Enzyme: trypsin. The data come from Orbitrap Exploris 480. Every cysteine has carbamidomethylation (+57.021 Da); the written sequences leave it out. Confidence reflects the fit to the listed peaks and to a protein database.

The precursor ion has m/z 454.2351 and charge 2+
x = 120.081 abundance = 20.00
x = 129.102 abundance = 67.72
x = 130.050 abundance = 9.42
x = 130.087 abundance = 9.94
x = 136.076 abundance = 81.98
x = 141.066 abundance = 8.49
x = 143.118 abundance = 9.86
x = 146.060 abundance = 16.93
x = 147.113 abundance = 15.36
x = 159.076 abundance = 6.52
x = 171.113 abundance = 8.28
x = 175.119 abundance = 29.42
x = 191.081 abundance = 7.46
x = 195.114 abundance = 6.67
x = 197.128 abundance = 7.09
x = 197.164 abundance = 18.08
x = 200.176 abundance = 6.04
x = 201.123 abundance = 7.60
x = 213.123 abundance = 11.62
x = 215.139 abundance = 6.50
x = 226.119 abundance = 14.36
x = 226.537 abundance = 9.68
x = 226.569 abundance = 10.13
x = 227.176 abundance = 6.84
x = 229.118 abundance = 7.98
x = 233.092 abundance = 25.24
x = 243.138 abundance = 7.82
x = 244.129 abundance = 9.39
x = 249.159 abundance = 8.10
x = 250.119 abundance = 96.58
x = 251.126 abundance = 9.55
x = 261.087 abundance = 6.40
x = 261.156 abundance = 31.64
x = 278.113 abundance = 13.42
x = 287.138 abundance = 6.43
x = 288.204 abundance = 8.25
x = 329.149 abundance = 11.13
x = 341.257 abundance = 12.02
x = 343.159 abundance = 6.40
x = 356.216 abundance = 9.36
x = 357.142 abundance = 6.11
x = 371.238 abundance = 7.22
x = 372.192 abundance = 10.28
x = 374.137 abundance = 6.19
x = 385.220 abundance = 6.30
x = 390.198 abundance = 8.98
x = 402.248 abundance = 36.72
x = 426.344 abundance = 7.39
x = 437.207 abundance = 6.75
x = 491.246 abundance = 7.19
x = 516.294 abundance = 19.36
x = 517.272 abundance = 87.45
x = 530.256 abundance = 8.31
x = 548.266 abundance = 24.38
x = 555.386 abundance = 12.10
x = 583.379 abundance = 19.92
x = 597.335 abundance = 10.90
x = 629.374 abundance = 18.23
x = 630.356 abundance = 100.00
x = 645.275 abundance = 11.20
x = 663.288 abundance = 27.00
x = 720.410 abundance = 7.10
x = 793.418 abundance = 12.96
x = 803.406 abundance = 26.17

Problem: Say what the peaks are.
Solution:
175.12 → y1
288.20 → y2
402.25 → y3
517.27 → y4
630.36 → y5
793.42 → y6
278.11 → b2
385.22 → y3-17
261.09 → b2-17
250.12 → a2
201.12 → internal ID-28
229.12 → internal ID
343.16 → internal IDN
136.08 → immonium Y

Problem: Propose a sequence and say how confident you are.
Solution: {"NYIDNLR": "very high"}

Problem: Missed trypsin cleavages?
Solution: It has none.

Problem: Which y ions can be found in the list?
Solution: y1, y2, y3, y4, y5 and y6.